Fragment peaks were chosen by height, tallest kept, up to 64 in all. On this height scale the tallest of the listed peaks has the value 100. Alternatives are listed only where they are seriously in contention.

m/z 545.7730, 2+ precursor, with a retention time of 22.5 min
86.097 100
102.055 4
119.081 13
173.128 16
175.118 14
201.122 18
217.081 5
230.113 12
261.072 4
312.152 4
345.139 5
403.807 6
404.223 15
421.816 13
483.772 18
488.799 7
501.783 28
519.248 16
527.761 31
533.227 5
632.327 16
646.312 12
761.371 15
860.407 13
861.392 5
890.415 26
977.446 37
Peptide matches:
1. ISEELDTQR	99%
Modified residues: none
Formula: C44H75N13O19
Monoisotopic mass: 1089.5302 Da
Precursor mass error: +1.1 ppm
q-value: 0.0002
Neutral mass: 1089.531 Da
Labelled peaks:
86.097 100 imm. L/I
102.055 4 imm. E
119.081 13 none
173.128 16 a2
175.118 14 y1
201.122 18 b2
217.081 5 internal-SE
230.113 12 internal-TQ
261.072 4 none
312.152 4 b3-H2O
345.139 5 internal-DTQ
403.807 6 none
404.223 15 y3
421.816 13 none
483.772 18 none
488.799 7 none
501.783 28 none
519.248 16 y4
527.761 31 none
533.227 5 none
632.327 16 y5
646.312 12 none
761.371 15 y6
860.407 13 none
861.392 5 none
890.415 26 y7
977.446 37 y8

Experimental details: The sample was prepared from Saccharomyces cerevisiae. Recorded for this sample: strain: BY4741; material: cells; genotype: MAK3-protein A tagged; treatment: bait Mak3p (NatC); extract: IgG affinity purification of translating ribosomes (sel-TRAP). The sample was digested using trypsin. Run on Q Exactive, fragmented with HCD.